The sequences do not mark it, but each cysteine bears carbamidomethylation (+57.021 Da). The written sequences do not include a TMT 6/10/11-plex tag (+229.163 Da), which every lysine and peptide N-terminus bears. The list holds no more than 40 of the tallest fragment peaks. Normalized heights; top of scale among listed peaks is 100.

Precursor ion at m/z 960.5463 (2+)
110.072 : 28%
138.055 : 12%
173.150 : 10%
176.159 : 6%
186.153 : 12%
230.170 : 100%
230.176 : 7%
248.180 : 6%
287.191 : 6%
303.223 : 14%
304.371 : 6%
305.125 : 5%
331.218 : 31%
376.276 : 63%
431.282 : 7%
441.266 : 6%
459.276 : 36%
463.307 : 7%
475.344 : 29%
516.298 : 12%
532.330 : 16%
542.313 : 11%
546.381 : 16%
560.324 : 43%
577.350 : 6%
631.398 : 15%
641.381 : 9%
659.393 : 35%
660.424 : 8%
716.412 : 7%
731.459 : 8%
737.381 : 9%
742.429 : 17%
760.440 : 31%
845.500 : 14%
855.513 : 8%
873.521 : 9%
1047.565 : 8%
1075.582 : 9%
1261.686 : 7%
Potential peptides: {"TQTVTISDNANAVK": "99%"}
Modifications: only the fixed ones | Molecular formula: C76[13C]8H144N20[15N]2O28 | Mass error: +2.7 ppm | Cleavages seen: 12 of 13 | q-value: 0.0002 | Neutral mass: 1919.078 Da | Order not fixed by the main ion series: S7-D8
Peak identities: 376.276 = y1; 475.344 = y2; 546.381 = y3; 660.424 = y4; 731.459 = y5; 845.500 = y6; 1047.565 = y8; 1261.686 = y10; 331.218 = b1; 459.276 = b2; 560.324 = b3; 659.393 = b4; 760.440 = b5; 873.521 = b6; 1075.582 = b8; 441.266 = b2-H2O; 542.313 = b3-H2O; 641.381 = b4-H2O; 742.429 = b5-H2O; 855.513 = b6-H2O; 303.223 = a1; 431.282 = a2; 532.330 = a3; 631.398 = a4; 230.170 = cleaved tag

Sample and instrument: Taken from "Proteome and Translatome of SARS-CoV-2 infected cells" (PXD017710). Sample organism: Homo sapiens. Cleaved with trypsin. Acquired on Q Exactive HF with HCD.